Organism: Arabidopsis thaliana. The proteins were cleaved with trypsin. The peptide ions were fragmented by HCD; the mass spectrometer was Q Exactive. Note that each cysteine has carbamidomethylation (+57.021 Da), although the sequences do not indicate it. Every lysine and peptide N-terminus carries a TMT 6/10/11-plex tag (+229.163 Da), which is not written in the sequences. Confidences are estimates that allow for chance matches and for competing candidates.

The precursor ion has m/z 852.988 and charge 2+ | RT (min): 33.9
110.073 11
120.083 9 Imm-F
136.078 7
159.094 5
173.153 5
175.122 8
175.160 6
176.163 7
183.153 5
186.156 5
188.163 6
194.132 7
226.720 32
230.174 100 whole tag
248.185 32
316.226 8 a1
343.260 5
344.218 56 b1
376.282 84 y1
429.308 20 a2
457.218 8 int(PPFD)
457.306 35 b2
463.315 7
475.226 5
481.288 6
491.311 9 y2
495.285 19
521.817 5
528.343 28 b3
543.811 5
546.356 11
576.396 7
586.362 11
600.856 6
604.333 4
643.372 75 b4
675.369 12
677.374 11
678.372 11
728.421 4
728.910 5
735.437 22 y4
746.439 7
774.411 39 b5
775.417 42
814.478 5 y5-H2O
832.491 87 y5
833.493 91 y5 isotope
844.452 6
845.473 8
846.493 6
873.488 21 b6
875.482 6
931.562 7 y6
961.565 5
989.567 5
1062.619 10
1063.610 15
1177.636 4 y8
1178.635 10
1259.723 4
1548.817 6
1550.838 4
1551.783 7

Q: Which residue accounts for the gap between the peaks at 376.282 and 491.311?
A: The residue matching the gap of 115.029 is aspartate (D), residue mass 115.027.

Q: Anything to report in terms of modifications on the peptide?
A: Yes, it bears deamidation on N4.

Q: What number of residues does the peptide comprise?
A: The peptide is 11 residues long.

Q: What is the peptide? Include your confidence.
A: NIAN[Deamidated]MVPPFDK, probability 99%